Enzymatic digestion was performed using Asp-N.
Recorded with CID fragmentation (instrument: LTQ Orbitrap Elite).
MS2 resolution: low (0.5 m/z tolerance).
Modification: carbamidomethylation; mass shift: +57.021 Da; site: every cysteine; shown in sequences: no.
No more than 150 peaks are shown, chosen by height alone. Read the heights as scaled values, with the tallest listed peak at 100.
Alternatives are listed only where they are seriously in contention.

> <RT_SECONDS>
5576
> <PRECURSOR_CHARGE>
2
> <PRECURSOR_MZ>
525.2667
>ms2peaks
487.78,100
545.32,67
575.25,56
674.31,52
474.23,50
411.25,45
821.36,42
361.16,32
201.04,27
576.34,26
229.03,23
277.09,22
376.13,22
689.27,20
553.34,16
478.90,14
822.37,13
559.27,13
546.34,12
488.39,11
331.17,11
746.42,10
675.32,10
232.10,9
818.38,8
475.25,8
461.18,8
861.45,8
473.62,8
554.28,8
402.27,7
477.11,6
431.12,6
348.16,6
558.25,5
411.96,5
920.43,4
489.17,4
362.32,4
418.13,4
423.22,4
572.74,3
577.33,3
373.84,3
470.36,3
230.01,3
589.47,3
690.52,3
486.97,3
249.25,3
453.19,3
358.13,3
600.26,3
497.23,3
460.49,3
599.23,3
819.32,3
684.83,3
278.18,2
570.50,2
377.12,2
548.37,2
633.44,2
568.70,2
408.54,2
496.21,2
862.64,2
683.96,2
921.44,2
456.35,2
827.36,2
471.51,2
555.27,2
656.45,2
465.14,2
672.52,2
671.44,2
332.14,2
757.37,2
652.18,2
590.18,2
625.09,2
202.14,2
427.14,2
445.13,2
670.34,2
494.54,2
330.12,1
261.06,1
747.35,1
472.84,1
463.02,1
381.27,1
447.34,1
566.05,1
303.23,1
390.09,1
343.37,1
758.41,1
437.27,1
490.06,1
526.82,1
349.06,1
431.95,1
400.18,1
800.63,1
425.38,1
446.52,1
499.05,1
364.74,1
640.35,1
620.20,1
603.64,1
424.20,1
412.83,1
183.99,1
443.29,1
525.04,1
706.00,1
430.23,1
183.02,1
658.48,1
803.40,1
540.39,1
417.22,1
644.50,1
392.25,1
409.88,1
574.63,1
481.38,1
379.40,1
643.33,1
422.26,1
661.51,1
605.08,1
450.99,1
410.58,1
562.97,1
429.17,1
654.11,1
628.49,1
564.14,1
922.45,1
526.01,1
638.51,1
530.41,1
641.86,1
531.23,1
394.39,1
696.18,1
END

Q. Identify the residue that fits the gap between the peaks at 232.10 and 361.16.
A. With a residue mass of 129.04, glutamate (E) matches the gap of 129.06.

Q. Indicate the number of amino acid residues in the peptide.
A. A total of 9 residues.

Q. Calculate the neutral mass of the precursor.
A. From (m/z − 1.00728) × 2 we get 1048.519 Da.

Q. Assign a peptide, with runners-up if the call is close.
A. {"DLFEAIERG": "99%"}

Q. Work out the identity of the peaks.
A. a2 (201.04); b2 (229.03); y2 (232.10); a3 (348.16); b3-H2O (358.13); y3 (361.16); y3 13C (362.32); b3 (376.13); b3 13C (377.12); y7^2+ (411.25); y4 (474.23); y4 13C (475.25); b8^2+ (487.78); y5 (545.32); y5 13C (546.34); b5-H2O (558.25); y6 (674.31); y6 13C (675.32); b6 (689.27); b7 (818.38); b7 13C (819.32); y7 (821.36); y7 13C (822.37)

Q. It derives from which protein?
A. Catalase (cta1, P55306), residues 250 to 258.

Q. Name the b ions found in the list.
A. b2, b3, b6, b7 and b8.

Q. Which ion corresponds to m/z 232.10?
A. What appears at m/z 232.10 is y2, namely the last 2 residues (RG), charge 1+.

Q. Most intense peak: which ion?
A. The peak at m/z 487.78 is the ion b8^2+, which here means the first 8 residues (DLFEAIER), charge 2+.